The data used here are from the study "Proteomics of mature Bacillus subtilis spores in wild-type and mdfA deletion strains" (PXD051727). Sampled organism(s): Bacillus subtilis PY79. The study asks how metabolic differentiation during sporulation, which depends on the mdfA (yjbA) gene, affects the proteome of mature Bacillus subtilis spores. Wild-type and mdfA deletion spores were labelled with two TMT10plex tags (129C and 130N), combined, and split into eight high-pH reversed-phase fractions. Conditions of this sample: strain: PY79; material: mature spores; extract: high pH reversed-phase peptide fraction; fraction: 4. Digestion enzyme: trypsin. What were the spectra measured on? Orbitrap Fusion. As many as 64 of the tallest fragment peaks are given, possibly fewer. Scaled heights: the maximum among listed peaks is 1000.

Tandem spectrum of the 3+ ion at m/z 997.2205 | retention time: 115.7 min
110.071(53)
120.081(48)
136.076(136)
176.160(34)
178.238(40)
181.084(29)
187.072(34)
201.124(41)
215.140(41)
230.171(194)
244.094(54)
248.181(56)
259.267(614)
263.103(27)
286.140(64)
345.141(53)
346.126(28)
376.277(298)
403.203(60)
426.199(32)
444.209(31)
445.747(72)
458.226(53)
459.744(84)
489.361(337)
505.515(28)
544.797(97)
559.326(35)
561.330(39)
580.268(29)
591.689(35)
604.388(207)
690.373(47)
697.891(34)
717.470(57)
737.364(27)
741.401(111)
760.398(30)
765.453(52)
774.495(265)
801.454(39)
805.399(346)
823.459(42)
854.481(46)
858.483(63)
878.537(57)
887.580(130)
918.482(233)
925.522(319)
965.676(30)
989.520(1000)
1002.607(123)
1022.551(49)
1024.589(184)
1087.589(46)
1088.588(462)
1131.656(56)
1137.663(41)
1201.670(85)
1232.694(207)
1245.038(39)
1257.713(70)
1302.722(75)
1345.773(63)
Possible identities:
  [TMT6plex]-AM[Oxidation]LEDIAVLTGGEVITEDLGLDLK[TMT6plex], probability 99%
Molecular formula: C126[13C]8H227N27[15N]2O44S | Monoisotopic mass: 2988.6347 Da | Precursor mass error: +1.7 ppm | Share of listed intensity explained: 70% | Bonds covered: 18 of 23 | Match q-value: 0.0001 | Taxon: Bacillus subtilis | Observed mass: 2988.640 Da
Peak labels:
376.277: y1
489.361: y2
604.388: y3
717.470: y4
774.495: y5
887.580: y6
1002.607: y7
1131.656: y8
1232.694: y9
1345.773: y10
561.330: b3
690.373: b4
805.399: b5
918.482: b6
989.520: b7
1088.588: b8
1201.670: b9
1302.722: b10
741.401: b5-CH4SO
854.481: b6-CH4SO
925.522: b7-CH4SO
1024.589: b8-CH4SO
187.072: internal GE
215.140: internal LT
244.094: internal GGE
286.140: internal GEV
345.141: internal TGGE
346.126: internal TED
230.171: tag ion